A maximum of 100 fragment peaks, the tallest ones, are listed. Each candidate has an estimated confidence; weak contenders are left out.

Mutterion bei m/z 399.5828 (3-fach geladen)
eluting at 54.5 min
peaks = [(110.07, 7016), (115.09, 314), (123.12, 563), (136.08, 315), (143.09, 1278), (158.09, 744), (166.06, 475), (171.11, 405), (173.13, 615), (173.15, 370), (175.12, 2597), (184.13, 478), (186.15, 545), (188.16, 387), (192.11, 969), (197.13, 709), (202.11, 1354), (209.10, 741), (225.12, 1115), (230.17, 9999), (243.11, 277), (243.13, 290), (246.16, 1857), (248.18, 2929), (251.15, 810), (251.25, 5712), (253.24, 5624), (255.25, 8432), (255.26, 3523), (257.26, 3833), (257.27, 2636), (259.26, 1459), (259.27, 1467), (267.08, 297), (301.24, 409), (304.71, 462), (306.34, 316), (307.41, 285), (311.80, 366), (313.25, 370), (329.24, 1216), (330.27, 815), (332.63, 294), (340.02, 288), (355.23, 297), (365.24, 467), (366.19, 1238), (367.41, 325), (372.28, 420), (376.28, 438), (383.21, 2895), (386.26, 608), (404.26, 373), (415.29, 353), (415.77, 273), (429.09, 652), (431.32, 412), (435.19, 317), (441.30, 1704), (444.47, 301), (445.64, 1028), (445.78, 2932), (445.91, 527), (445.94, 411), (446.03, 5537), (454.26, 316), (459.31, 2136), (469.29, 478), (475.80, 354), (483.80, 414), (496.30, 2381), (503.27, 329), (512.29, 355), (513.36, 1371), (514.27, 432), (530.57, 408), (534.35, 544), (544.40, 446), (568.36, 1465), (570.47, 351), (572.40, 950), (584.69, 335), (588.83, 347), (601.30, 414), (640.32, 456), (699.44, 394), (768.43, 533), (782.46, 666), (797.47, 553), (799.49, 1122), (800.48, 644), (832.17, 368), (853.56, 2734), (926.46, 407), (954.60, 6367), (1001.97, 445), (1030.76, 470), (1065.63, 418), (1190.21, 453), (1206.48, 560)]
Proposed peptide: [Acetyl]-SITK[TMT6plex]IHAR, 0.99
PTMs: acetylation on the N-terminus and a TMT 6/10/11-plex tag on K4
Precursor mass error: +2.1 ppm
Backbone bonds with an ion: 7 of 7
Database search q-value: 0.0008
Neutral mass: 1195.727 Da
Order taken from the database: none
Fragment annotation:
* 230.17 = intact tag
* 110.07 = immonium H
* 954.60 = y6
* 383.21 = y3
* 853.56 = y5
* 175.12 = y1
* 496.30 = y4
* 246.16 = y2
* 366.19 = y3-NH3
* 225.12 = b2-H2O
* 192.11 = y3^2
* 572.40 = int(ITK[TMT6plex])
* 158.09 = y1-NH3
* 534.35 = y7^2
* 469.29 = y6-NH3^2
* 243.13 = b2

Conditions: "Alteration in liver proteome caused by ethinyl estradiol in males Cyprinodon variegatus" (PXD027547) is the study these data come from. Sample species: Cyprinodon variegatus. Conditions of this sample: run type: fraction series; material: liver; sex: male; TMT mix: 5 ethinyl estradiol 100 ng/L pools and 5 solvent control (DMSO) pools; time: 7 days exposure. Proteins were digested with trypsin. What were the spectra measured on? LTQ Orbitrap Elite.